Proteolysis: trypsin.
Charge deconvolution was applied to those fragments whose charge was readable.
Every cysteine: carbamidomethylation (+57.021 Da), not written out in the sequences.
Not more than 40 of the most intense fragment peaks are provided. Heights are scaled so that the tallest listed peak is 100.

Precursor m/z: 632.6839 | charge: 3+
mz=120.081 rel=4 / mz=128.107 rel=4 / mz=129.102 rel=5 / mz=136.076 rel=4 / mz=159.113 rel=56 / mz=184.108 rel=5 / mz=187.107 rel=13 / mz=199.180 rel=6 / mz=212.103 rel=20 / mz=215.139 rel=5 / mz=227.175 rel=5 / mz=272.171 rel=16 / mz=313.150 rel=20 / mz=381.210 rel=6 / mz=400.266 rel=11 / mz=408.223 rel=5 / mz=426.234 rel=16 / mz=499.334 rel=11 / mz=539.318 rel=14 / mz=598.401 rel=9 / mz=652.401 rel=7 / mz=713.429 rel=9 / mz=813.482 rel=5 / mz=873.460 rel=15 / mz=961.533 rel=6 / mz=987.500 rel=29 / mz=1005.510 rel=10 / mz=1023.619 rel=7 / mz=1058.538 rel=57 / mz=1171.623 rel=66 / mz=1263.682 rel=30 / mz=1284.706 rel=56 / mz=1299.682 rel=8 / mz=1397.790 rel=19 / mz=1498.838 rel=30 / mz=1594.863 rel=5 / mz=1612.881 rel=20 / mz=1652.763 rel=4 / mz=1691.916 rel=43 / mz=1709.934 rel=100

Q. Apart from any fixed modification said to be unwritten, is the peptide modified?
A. No modifications to list.

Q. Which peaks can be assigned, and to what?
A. 272.171: y2 +PR | 400.266: y3 +K | 499.334: y4 +V | 598.401: y5 +V | 713.429: y6 +D | 873.460: y7 +C | 987.500: y8 +N | 1058.538: y9 +A | 1171.623: y10 +I | 1284.706: y11 +I | 1397.790: y12 +L | 1498.838: y13 +T | 1612.881: y14 +N | 1709.934: y15 +P | 187.107: b2 +SV | 1594.863: y14-H2O | 1691.916: y15-H2O | 159.113: a2 | 184.108: internal PN-CO | 199.180: internal LI-CO | 212.103: internal PN | 215.139: internal TL | 227.175: internal LI | 313.150: internal PNT | 426.234: internal PNTL | 539.318: internal PNTLI | 652.401: internal PNTLII

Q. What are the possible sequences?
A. SVPNTLIIANCDVVKPR, probability 0.99